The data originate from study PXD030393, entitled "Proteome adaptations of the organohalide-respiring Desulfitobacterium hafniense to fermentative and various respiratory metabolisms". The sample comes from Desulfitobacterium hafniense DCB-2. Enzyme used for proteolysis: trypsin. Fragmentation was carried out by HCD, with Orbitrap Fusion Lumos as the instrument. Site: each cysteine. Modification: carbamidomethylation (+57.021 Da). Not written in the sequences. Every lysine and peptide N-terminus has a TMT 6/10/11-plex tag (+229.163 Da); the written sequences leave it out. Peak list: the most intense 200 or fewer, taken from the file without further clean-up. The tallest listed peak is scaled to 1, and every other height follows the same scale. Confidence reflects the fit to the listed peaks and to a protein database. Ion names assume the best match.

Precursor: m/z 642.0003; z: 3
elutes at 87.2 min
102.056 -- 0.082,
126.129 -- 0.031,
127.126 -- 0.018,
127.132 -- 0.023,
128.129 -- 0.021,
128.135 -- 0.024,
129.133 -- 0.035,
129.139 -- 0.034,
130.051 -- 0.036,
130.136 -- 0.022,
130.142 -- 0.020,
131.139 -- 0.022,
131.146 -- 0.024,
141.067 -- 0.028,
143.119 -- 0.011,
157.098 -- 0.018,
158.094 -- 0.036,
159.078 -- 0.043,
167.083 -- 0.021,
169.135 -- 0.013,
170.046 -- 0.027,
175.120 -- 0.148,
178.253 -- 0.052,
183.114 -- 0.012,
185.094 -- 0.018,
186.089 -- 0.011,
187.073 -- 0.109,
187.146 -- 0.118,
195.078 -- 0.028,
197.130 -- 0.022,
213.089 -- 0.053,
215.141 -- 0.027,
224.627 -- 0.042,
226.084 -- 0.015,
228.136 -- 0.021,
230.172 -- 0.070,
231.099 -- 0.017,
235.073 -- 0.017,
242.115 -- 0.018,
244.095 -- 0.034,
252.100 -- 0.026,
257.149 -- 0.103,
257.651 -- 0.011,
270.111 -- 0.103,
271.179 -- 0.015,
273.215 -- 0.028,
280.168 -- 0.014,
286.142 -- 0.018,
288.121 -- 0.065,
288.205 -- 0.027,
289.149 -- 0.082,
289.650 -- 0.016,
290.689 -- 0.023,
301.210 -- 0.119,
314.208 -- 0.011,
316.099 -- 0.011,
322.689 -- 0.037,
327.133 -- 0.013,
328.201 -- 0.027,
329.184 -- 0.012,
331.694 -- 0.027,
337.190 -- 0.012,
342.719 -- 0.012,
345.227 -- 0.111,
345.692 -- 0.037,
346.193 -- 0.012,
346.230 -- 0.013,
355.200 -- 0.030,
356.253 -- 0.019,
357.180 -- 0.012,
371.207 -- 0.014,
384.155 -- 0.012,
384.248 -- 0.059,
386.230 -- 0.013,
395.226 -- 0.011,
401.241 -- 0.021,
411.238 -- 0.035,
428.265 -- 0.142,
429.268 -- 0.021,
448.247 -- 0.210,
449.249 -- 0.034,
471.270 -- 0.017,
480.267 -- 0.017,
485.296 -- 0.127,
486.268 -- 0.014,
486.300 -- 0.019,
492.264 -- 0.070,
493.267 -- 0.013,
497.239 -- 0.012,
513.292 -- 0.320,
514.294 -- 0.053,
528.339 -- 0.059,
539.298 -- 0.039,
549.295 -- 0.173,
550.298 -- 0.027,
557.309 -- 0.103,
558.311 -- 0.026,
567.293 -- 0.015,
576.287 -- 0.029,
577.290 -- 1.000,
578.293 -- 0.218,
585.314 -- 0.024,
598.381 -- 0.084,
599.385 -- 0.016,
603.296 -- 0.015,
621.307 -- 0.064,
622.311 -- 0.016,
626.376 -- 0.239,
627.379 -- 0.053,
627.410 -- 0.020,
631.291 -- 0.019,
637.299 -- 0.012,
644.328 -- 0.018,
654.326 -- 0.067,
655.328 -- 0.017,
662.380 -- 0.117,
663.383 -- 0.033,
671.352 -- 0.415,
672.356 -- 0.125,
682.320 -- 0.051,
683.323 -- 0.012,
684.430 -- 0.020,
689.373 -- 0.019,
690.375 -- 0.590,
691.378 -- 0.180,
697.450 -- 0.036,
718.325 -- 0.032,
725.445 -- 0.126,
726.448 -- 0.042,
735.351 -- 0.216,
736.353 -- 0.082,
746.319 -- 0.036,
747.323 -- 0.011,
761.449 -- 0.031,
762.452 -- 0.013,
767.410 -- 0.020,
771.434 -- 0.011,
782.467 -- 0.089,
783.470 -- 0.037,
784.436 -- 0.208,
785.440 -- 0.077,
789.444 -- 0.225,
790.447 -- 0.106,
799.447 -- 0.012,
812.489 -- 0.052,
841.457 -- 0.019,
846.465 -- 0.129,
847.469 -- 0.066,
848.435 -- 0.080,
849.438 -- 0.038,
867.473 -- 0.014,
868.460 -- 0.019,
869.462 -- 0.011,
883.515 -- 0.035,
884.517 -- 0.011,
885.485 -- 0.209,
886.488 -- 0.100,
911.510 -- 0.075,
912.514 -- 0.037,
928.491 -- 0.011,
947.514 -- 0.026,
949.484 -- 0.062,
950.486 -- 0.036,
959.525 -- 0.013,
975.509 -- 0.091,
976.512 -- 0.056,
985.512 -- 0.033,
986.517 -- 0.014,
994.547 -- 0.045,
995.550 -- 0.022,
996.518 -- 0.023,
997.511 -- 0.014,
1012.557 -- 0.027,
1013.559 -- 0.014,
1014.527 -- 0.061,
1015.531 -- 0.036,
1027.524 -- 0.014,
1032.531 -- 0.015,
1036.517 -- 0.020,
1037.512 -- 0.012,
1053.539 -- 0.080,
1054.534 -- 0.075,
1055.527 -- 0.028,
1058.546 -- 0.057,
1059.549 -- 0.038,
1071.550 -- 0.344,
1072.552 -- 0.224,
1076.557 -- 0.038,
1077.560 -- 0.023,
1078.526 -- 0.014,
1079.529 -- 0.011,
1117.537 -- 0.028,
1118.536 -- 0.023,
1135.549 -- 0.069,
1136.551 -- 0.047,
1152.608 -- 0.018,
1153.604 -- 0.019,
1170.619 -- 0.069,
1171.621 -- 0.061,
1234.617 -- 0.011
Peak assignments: 102.06 E immonium; 126.13 reporter; 127.13 reporter; 127.13 reporter; 128.13 reporter; 128.14 reporter; 129.13 reporter; 129.14 reporter; 130.14 reporter; 130.14 reporter; 131.14 reporter; 131.15 reporter; 157.10 internal VG; 158.09 y1-NH3; 159.08 internal GE-CO; 175.12 y1; 187.07 internal GE; 187.15 internal TL-CO; 197.13 internal TL-H2O; 213.09 internal ET-H2O; 215.14 internal TL; 226.08 internal NE-H2O; 228.14 internal LN; 230.17 whole tag; 231.10 internal ET; 244.10 internal NE; 270.11 internal GET-H2O; 271.18 y2-NH3; 273.22 a1; 286.14 internal VGE; 288.12 internal GET; 288.21 y2; 301.21 b1; 328.20 y3-NH3; 329.18 internal TLN; 345.23 y3; 346.23 y3 13C; 357.18 internal LNE; 384.25 b2-CH4SO; 428.27 y4-CH4SO; 429.27 y4-CH4SO 13C; 448.25 b2; 449.25 b2 13C; 492.26 y4; 493.27 y4 13C; 513.29 b3-CH4SO; 514.29 b3-CH4SO 13C; 549.30 a3; 550.30 a3 13C; 557.31 y5-CH4SO; 558.31 y5-CH4SO 13C; 577.29 b3; 578.29 b3 13C; 603.30 y5-H2O; 621.31 y5; 622.31 y5 13C; 626.38 b4-CH4SO; 627.38 b4-CH4SO 13C; 662.38 a4; 663.38 a4 13C; 671.35 y6-CH4SO; 672.36 y6-CH4SO 13C; 690.38 b4; 691.38 b4 13C; 718.33 y6-NH3; 725.45 b5-CH4SO; 726.45 b5-CH4SO 13C; 735.35 y6; 736.35 y6 13C; 761.45 a5; 762.45 a5 13C; 771.43 b5-H2O; 782.47 b6-CH4SO; 783.47 b6-CH4SO 13C; 784.44 y7-CH4SO; 785.44 y7-CH4SO 13C; 789.44 b5; 790.45 b5 13C; 846.47 b6; 847.47 b6 13C; 848.44 y7; 849.44 y7 13C; 885.49 y8-CH4SO; 886.49 y8-CH4SO 13C; 911.51 b7-CH4SO; 912.51 b7-CH4SO 13C; 947.51 a7; 949.48 y8; 950.49 y8 13C; 975.51 b7; 976.51 b7 13C; 1012.56 b8-CH4SO; 1013.56 b8-CH4SO 13C; 1014.53 y9-CH4SO; 1015.53 y9-CH4SO 13C; 1058.55 b8-H2O; 1059.55 b8-H2O 13C; 1071.55 y10-CH4SO; 1072.55 y10-CH4SO 13C; 1076.56 b8; 1077.56 b8 13C; 1078.53 y9; 1079.53 y9 13C; 1117.54 y10-H2O; 1118.54 y10-H2O 13C; 1135.55 y10; 1136.55 y10 13C; 1170.62 y11-CH4SO; 1171.62 y11-CH4SO 13C; 1234.62 y11
Peptide candidates:
  AM(ox)ELVGETLNEM(ox)GLR, 0.99
Mods: oxidation on M2 and oxidation on M12 | Chemical formula: C77[13C]4H139N20[15N]O28S2 | Calculated mass: 1922.9644 Da | Precursor error: +7.6 ppm | Intensity explained: 80% | Backbone bonds with an ion: 14 of 14 | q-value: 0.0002 | Protein match: Alanine--glyoxylate transaminase (Dhaf_4850, B8G0A9) | Precursor neutral mass: 1922.979 Da | Residues the ladder does not order: none